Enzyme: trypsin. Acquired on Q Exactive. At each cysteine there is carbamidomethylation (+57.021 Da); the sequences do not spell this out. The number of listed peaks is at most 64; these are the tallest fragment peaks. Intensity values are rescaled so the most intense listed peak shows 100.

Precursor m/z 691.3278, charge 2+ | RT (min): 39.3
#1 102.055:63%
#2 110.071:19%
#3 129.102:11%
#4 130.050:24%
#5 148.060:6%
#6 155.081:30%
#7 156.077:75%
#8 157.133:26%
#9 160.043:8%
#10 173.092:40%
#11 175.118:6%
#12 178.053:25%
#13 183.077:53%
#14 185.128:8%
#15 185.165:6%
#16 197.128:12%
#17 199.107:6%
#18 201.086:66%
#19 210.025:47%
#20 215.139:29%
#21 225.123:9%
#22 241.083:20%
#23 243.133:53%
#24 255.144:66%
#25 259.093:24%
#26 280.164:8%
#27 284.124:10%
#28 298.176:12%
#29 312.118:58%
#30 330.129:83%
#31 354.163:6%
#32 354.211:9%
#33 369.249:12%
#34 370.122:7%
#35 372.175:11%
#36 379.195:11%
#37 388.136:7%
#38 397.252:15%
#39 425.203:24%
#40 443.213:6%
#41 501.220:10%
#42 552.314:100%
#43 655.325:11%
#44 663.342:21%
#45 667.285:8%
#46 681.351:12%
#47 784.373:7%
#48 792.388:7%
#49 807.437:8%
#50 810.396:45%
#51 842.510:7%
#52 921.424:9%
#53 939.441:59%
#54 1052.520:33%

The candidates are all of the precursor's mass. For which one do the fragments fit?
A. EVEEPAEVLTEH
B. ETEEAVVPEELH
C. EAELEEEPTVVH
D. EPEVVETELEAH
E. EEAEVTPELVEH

Option: C; peptide: EAELEEEPTVVH. In terms of matched b and y ions, the counts are 1 for A, 1 for B, 11 for C, 2 for D and 4 for E.

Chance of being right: 99%
Labelled peaks:
102.06 a1
110.07 imm(H)
156.08 y1
173.09 a2
183.08 b2-H2O
199.11 int(PT)
201.09 b2
215.14 int(EL-CO)
225.12 int(EL-H2O)
241.08 int(EE-H2O)
243.13 int(EL)
255.14 y2
259.09 int(EE)
280.16 int(PTV-H2O)
298.18 int(PTV)
312.12 b3-H2O
330.13 b3
354.16 int(ELE-H2O)
354.21 y3
370.12 int(EEE-H2O)
372.18 int(ELE)
388.14 int(EEE)
425.20 b4-H2O
443.21 b4
501.22 int(ELEE)
552.31 y5
663.34 y6-H2O
681.35 y6
792.39 y7-H2O
810.40 y7
921.42 y8-H2O
939.44 y8
1052.52 y9